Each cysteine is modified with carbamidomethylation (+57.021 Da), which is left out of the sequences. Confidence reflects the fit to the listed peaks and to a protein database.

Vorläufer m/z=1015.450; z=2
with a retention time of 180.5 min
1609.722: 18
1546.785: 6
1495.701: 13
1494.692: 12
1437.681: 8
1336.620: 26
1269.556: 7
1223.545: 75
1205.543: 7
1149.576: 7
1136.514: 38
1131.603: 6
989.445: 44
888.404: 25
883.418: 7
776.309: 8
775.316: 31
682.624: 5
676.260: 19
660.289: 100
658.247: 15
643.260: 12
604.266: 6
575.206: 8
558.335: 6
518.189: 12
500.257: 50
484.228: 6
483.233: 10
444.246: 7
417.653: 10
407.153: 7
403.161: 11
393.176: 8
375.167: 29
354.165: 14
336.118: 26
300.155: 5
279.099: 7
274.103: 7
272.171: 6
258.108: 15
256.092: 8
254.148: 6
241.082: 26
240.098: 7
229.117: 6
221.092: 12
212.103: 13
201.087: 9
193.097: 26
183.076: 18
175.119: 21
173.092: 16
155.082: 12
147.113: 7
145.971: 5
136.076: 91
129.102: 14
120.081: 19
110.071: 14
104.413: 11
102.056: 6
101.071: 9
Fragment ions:
175.119	y1 +R
500.257	y4 +PNN
660.289	y5 +C
775.316	y6 +D
888.404	y7 +L
989.445	y8 +T
1136.514	y9 +F
1223.545	y10 +S
1336.620	y11 +L
1437.681	y12 +T
1494.692	y13 +G
1609.722	y14 +D
201.087	b2 +EA
258.108	b3 +G
483.233	y4-NH3
643.260	y5-NH3
1205.543	y10-H2O
183.076	b2-H2O
240.098	b3-H2O
403.161	b4-H2O
518.189	b5-H2O
575.206	b6-H2O
676.260	b7-H2O
102.056	a1
173.092	a2
193.097	int(GY-CO)
212.103	int(PN)
221.092	int(GY)
229.117	int(LD)
256.092	int(DGT-H2O)
274.103	int(DGT)
279.099	int(YD)
336.118	int(GYD)
407.153	int(AGYD)
120.081	imm. F
136.076	imm. Y
1495.701	y13 iso1
Suggested sequence: EAGYDGTLSFTLDCPNNR 0.99
Modifications: only the fixed ones
Elemental formula: C85H128N24O32S
Theoretical neutral mass: 2028.8847 Da
Share of listed intensity explained: 76%
Backbone bonds with an ion: 14 of 17
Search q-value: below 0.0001
From protein: ABC transporter, substrate-binding protein, family 5 (L490_3847, A0ABR4RAY3)
Position in protein: 355-372
Species: Bordetella bronchiseptica
Precursor neutral mass: 2028.885 Da

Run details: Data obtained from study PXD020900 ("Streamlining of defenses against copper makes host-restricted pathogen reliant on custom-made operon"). Sample origin: Bordetella bronchiseptica. Experimental condition: material: cells; medium: Stainer-Scholte medium. Proteins were digested with trypsin. Acquisition was done on Q Exactive.